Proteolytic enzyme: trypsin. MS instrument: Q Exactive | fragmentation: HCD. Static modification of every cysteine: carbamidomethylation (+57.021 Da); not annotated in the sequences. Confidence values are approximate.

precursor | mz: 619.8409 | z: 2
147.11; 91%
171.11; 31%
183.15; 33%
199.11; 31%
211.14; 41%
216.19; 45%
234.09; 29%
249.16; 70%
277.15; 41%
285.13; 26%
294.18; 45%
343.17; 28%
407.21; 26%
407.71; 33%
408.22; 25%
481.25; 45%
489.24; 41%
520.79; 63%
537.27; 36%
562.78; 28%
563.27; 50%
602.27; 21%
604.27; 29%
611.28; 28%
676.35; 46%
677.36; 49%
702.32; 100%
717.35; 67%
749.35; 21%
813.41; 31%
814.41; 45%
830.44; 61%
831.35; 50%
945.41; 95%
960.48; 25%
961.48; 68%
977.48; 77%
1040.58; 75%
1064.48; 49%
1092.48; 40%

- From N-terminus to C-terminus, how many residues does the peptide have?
  11 residues long.

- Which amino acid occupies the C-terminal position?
  Arginine, symbol R.

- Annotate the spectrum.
  1040.58 (y9); 717.35 (y6); 520.79 (y9(2+)); 830.44 (y7); 489.24 (y4); 813.41 (y7-NH3); 199.11 (b2); 171.11 (a2); 604.27 (y5); 343.17 (y3-NH3); 407.21 (y7-NH3(2+))

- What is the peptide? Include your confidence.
  1. PTPLILDEQGR	almost certain

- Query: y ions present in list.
  y4, y5, y6, y7 and y9.

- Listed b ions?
  b2.